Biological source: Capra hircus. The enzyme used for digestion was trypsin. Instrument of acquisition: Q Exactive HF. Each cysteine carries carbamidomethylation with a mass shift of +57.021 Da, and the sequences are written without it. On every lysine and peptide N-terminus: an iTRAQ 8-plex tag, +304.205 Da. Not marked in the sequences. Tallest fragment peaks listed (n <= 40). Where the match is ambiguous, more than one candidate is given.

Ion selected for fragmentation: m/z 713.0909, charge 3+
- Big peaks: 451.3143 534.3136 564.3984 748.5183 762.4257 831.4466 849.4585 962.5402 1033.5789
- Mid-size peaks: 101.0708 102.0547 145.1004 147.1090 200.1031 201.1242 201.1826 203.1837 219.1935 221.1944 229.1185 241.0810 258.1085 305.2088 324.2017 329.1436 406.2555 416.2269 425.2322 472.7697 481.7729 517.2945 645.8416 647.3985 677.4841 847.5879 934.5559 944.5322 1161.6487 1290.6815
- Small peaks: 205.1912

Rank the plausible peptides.
TQLDSLAQEVALLK (99%)

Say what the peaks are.
y1	451.3143
y2	564.3984
y3	677.4841
y4	748.5183
y5	847.5879
b1	406.2555
b2	534.3136
b3	647.3985
b4	762.4257
b5	849.4585
b6	962.5402
b7	1033.5789
b9	1290.6815
b2-17	517.2945
b5-18	831.4466
b6-18	944.5322
internal AQ	200.1031
internal SL	201.1242
internal LD	229.1185
internal QE	258.1085
internal AQE	329.1436
immonium Q	101.0708
immonium E	102.0547
tag ion	305.2088

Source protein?
C-type lectin domain-containing protein (A0A8C2SHD6), residues 250 to 263 (other genes whose proteins hold it: 4).